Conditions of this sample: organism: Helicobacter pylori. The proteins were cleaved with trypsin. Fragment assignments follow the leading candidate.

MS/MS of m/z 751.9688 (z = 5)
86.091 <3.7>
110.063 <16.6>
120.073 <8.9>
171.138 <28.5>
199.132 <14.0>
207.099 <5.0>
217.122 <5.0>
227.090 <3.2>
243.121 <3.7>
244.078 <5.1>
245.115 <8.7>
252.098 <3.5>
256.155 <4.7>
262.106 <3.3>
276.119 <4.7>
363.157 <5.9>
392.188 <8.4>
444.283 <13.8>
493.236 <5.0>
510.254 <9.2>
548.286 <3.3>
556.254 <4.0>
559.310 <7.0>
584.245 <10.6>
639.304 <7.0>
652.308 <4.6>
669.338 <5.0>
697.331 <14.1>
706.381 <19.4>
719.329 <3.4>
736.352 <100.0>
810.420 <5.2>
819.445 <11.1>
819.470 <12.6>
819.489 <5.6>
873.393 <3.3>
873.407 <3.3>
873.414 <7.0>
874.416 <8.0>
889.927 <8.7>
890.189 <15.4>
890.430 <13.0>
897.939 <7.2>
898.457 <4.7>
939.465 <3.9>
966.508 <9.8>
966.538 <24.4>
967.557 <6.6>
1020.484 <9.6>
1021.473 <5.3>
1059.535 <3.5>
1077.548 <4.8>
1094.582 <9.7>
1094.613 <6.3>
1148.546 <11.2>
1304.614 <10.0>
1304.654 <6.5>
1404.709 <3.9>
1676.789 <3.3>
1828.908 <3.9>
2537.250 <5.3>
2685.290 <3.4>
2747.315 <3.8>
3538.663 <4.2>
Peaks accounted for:
- y2-NH3+, 245.12
- b3+, 256.16
- PFF internal, 392.19
- y4-NH3+, 493.24
- y4+, 510.25
- PFFVG internal, 548.29
- y5+, 639.30
- b13++, 669.34
- y6-NH3+, 719.33
- y6+, 736.35
- y7+, 873.41
- y7+ isotope, 874.42
- y15++, 897.94
- p++++, 939.47
- y16++, 966.51
- y8+, 1020.48
- y8+ isotope, 1021.47
- y9+, 1148.55
- y11+, 1304.65
- y29++, 1676.79
- y31-H2O+, 3538.66
Leading candidate: VVGFGSNHLIEAIELEDHPFFVGVQFHPEFTSR selected as M+1, probability 70%; alternatively VVGFGSN[Deamidated]HLIEAIELEDHPFFVGVQFHPEFTSR, probability 15%
Precursor neutral mass: 3754.808 Da (M+1 peak)